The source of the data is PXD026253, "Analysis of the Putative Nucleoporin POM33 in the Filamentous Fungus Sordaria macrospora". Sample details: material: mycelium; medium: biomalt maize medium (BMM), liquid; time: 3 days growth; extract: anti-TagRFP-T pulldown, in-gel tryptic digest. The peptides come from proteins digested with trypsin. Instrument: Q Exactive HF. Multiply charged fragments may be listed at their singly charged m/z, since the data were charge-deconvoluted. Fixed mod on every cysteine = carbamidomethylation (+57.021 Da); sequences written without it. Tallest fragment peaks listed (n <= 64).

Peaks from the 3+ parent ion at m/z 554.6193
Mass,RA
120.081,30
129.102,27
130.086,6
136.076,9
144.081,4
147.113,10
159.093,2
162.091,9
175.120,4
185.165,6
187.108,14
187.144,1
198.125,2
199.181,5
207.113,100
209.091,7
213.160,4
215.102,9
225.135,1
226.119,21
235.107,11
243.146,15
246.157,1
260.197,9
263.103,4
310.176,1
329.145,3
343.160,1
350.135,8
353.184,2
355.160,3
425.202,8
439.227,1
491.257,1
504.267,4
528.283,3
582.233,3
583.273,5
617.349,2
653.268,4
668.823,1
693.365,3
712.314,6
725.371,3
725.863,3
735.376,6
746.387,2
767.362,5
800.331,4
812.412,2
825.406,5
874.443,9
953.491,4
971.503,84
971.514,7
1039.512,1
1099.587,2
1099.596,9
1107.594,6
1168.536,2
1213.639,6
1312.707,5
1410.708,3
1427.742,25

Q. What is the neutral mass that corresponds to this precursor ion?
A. 1660.836 Da, i.e. (m/z − 1.00728) × 3.

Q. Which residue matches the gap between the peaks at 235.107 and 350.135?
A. It works out to 115.028, which fits aspartate (D) (residue mass 115.027).

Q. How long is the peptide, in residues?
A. It contains 15 residues.

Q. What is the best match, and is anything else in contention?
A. SFDVNKPGAEIDELK
Reliability: 0.99

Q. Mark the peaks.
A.
* 120.081 = imm(F)
* 129.102 = y1-H2O
* 130.086 = y1-NH3
* 147.113 = y1
* 187.108 = int. DV-CO
* 207.113 = a2
* 215.102 = int. DV
* 226.119 = int. PGA
* 235.107 = b2
* 243.146 = int. NK
* 260.197 = y2
* 263.103 = int. FD
* 329.145 = int. DVN
* 350.135 = b3
* 355.160 = int. PGAE
* 504.267 = y4
* 583.273 = int. PGAEID
* 617.349 = y5
* 746.387 = y6
* 874.443 = y8
* 953.491 = y9-H2O
* 971.503 = y9
* 1099.596 = y10
* 1213.639 = y11
* 1312.707 = y12
* 1410.708 = y13-NH3
* 1427.742 = y13

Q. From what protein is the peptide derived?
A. Eukaryotic translation initiation factor 2 subunit gamma (SMACR_00630, A0A8S8ZV65), residues 303 to 317.

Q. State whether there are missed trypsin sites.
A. Missed cleavages: none.

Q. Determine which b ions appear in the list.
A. b2 and b3.

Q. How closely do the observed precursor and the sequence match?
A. Using the theoretical m/z of 554.6175, one obtains an error of +3.2 ppm.